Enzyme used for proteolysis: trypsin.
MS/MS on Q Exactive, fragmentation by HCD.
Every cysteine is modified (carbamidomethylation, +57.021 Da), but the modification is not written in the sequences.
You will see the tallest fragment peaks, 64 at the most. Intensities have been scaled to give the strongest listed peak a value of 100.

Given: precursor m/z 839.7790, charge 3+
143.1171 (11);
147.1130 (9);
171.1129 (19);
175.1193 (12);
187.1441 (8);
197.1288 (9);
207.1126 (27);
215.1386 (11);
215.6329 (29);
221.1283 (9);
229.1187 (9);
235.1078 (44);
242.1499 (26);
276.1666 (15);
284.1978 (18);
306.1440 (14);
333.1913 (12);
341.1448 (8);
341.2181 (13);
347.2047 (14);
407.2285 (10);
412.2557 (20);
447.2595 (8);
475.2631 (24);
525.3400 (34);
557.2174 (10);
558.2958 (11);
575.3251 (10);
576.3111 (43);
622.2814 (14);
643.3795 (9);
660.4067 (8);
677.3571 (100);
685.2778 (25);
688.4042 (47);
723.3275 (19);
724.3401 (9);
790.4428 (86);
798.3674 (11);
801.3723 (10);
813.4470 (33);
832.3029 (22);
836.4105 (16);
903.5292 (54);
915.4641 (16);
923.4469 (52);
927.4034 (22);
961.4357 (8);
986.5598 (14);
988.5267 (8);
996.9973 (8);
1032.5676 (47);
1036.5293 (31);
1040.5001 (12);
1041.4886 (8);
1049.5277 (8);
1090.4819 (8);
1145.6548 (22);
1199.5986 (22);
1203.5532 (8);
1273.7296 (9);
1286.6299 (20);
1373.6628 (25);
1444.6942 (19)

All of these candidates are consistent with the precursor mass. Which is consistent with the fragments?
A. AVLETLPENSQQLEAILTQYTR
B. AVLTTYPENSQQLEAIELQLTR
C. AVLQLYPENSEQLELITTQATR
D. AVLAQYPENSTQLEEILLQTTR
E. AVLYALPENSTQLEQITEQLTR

C = AVLQLYPENSEQLELITTQATR. b and y ions matched: 4 for A, 4 for B, 17 for C, 4 for D and 6 for E.

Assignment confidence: very strong
Fragment assignments: 143.1171 a(2), 171.1129 b(2), 175.1193 y(1), 187.1441 internal IT-CO, 197.1288 internal IT-H2O, 215.1386 internal IT, 242.1499 internal LQ, 276.1666 y(2), 284.1978 b(3), 341.1448 internal PEN, 341.2181 internal VLQ, 347.2047 y(3), 412.2557 b(4), 475.2631 y(4), 525.3400 b(5), 557.2174 internal PENSE, 558.2958 y(5)-H2O, 576.3111 y(5), 660.4067 a(6), 677.3571 y(6), 685.2778 internal PENSEQ, 688.4042 b(6), 790.4428 y(7), 903.5292 y(8), 915.4641 y(16)(2+), 996.9973 y(17)(2+), 1032.5676 y(9), 1145.6548 y(10)
Probable second peptide in the scan: YAASSYLSLTSSDWK [z=2] - 147.1130 y(1), 235.1078 b(2), 306.1440 b(3), 333.1913 y(2), 622.2814 y(5), 723.3275 y(6), 836.4105 y(7), 923.4469 y(8), 1036.5293 y(9), 1199.5986 y(10), 1286.6299 y(11), 1373.6628 y(12), 1444.6942 y(13)